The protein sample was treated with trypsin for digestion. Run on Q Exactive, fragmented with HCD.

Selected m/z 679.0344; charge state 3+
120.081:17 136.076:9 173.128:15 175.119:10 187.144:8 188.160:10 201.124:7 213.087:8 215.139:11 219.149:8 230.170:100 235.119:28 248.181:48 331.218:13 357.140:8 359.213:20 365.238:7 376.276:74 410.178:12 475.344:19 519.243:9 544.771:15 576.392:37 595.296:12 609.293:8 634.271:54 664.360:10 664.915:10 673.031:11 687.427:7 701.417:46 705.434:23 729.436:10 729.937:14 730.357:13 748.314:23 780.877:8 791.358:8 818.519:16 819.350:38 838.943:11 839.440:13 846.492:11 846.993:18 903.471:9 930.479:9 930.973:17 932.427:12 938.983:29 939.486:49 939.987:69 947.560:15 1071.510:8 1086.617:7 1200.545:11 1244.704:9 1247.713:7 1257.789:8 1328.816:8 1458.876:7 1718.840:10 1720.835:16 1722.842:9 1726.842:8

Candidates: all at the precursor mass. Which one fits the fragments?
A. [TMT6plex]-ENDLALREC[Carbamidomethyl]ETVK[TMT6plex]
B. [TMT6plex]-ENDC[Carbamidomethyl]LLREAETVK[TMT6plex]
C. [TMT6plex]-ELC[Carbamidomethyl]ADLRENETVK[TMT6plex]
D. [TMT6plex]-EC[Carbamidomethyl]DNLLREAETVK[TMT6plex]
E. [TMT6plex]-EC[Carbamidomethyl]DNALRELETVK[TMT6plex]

It's E: [TMT6plex]-EC[Carbamidomethyl]DNALRELETVK[TMT6plex].

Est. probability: 99%
Peaks accounted for: 230.170 (whole tag), 376.276 (y1), 634.271 (b3), 701.417 (y10++), 819.350 (b5), 576.392 (y3), 748.314 (b4), 705.434 (y4), 359.213 (b1), 475.344 (y2), 818.519 (y5), 544.771 (b7++), 173.128 (TV-CO internal), 947.560 (y6), 730.357 (b10++), 331.218 (a1), 839.440 (y12++ 13C), 932.427 (b6), 673.031 (precursor-H2O+++), 1200.545 (b8-NH3), 838.943 (y12++), 519.243 (b2), 1071.510 (b7-NH3), 609.293 (b8++), 780.877 (b11++), 791.358 (a5), 687.427 (y4-H2O), 201.124 (TV internal)